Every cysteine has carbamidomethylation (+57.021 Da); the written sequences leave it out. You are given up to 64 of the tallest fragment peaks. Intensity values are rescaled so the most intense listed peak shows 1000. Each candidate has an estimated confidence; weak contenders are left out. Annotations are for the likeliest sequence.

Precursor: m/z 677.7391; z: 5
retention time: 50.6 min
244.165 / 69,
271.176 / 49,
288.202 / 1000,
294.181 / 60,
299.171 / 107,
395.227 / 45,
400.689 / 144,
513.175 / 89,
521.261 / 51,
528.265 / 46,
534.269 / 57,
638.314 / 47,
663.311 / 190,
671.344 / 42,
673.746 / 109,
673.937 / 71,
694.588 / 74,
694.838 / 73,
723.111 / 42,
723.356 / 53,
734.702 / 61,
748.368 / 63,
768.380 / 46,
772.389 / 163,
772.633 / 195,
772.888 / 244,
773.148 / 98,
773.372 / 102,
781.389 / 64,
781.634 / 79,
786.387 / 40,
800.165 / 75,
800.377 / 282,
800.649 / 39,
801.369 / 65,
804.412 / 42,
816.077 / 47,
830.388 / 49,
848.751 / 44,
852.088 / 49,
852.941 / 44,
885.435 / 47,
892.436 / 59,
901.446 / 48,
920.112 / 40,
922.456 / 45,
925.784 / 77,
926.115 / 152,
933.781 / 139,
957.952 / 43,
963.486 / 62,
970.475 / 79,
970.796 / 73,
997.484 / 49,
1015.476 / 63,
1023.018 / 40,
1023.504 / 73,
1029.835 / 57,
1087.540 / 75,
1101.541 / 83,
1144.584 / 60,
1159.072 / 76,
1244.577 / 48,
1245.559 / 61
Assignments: 288.202 y2, 534.269 y4, 663.311 y5, 800.377 y6, 400.689 y6^2, 970.475 y8, 521.261 y9^2, 922.456 y16^2, 1101.541 y20^2, 734.702 y20^3, 1159.072 y21^2, 925.784 y25^3, 963.486 y26^3, 299.171 b3, 671.344 b13^2, 1023.504 y9-H2O, 271.176 a3, 513.175 int HEMD, 528.265 int PTITD, 926.115 y25^3 isotope
Potential peptides:
1. VAQPTITDNKDGTVTVRYAPSEAGLHEMDIR, probability 0.90
Theoretical neutral mass: 3383.6780 Da; Backbone bonds with an ion: 13 of 30; Precursor neutral mass: 3383.659 Da; Stretches of unproven order: V1-Q3, P4-T5, T7-K10, G12-T13, V14-T15, V16-E22, G24-L25, M28-D29, I30-R31

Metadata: The sample derives from Homo sapiens. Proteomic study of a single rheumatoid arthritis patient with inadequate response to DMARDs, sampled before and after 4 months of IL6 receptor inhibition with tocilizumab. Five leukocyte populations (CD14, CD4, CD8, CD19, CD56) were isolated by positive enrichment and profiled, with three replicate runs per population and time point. The sample: clinical group: rheumatoid arthritis; material: CD14+ monocytes; method: LC-MS/MS Q Exactive. Protein cleavage by trypsin. Frag. method: HCD.